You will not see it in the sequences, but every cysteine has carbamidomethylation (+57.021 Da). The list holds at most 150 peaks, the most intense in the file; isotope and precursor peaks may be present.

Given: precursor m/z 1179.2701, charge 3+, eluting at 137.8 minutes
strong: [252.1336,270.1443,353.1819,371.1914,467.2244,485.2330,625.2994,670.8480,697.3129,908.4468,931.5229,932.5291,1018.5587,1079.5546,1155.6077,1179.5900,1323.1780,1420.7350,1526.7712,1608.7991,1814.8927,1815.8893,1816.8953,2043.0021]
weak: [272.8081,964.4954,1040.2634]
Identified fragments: 931.52 -> y8, 1018.56 -> y9 +S, 1155.61 -> y10 +H, 1814.89 -> y17, 964.50 -> y18++ +L, 2043.00 -> y19 +D, 270.14 -> b3 +TPA, 371.19 -> b4 +T, 485.23 -> b5 +N, 697.31 -> b7 +PD, 1608.80 -> b16, 252.13 -> b3-H2O, 353.18 -> b4-H2O, 467.22 -> b5-H2O, 932.53 -> y8 M+1, 1815.89 -> y17 M+1, 1816.90 -> y17 M+2
Match: TPATNPDPVSSLSLLDLPTSSESAHSPSTCLLLK [strong, 90%]
Mods: only the fixed ones
Calculated mass: 3534.7763 Da
Precursor error: +3.4 ppm
Intensity explained: 72%
Protein match: Fibronectin type III domain containing 3Ba (FNDC3B, A0A671X7S1)
Protein positions: 860-893

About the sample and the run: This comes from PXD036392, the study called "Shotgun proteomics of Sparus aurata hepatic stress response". The biological source of the sample is Sparus aurata. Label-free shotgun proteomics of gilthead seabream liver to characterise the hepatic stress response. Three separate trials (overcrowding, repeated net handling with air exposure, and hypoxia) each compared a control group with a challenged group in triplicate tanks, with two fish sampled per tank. Recorded for this sample: material: liver; trial: net handling; time: 45 days. Enzyme: trypsin. The instrument was Q Exactive.